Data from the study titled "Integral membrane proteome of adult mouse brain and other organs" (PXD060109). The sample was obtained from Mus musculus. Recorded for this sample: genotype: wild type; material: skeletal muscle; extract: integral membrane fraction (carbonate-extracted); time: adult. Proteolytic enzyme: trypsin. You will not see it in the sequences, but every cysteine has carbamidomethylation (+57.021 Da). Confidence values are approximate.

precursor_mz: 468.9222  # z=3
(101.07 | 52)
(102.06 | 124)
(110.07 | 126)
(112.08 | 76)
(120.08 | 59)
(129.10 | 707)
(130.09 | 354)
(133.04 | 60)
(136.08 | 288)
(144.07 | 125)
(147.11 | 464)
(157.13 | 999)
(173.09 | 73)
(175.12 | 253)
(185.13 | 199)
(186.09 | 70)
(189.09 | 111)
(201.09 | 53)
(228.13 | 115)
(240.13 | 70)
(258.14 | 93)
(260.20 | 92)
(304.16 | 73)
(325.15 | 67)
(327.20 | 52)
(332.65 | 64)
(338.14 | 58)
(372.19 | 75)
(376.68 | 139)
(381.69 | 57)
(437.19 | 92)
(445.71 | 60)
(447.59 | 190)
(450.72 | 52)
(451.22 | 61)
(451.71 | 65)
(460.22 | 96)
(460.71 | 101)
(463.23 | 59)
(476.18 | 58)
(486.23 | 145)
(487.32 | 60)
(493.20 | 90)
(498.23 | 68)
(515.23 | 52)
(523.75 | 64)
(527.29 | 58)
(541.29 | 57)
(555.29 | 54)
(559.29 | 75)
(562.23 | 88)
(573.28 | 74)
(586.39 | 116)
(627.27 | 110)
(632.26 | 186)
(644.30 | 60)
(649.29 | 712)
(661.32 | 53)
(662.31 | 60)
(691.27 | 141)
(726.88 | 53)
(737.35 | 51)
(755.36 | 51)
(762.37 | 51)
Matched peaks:
imm(Q): 101.07
imm(E): 102.06
y_1-H2O+: 129.10
y_1-NH3+: 130.09
y_1+: 147.11
y_2+: 260.20
precursor-CH4SO+++: 447.59
b_7-H2O++: 450.72
y_4+: 487.32
b_4-CH4SO+: 498.23
b_8-NH3++: 515.23
b_8++: 523.75
b_4+: 562.23
b_9++: 573.28
y_5+: 586.39
b_5+: 691.27
b_6-CH4SO+: 755.36
Best match: RM[+15.9949]EEEKVQVIK, probability 0.99
Modifications: oxidation on M2; Chemical formula: C59H105N17O20S; Calculated mass: 1403.7443 Da; Precursor mass error: +0.4 ppm; Intensity explained: 32%; Bond coverage: 7 of 10; Measured neutral mass: 1403.745 Da; Order taken from the database: R1-E4